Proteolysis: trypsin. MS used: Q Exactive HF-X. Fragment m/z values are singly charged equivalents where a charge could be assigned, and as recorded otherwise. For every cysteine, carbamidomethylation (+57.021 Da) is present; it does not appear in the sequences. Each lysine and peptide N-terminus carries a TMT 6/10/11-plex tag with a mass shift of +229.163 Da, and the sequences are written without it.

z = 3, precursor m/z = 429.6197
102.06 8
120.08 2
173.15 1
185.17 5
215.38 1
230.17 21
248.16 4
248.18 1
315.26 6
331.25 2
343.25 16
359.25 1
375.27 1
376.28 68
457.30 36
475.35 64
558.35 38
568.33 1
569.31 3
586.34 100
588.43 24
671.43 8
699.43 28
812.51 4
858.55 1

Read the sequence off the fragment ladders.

Precursor m/z 429.6197, charge 3+, neutral mass 1285.837 Da.

y series (read from the C-terminus; start 19.018, water plus a proton):
y1 376.28: +357.26 = K(+229.16)
y2 475.35: +99.07 = V
y3 588.43: +113.08 = L/I
Final y -> MH+: 698.41 = residues left unassigned

b ions: N-terminus first, starting mass one proton (1.007):
b1 343.25: +342.24 = L/I with the terminal +229.16
b2 457.30: +114.05 = N
b3 586.34: +129.04 = E
b4 699.43: +113.09 = L/I
b5 812.51: +113.08 = L/I
Remainder from the last b ion to MH+ minus water: 456.32 = a gap that could be K(+229.16) + V

Result: LNELLVK, 1285.838 Da (calculated). These steps cannot tell L from I.

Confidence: 99%
Fragment matches:
376.28,y(1)
475.35,y(2)
588.43,y(3)
343.25,b(1)
457.30,b(2)
586.34,b(3)
699.43,b(4)
812.51,b(5)
359.25,y(1)-NH3
568.33,b(3)-H2O
569.31,b(3)-NH3
315.26,a(1)
558.35,a(3)
671.43,a(4)
102.06,imm. E
230.17,intact tag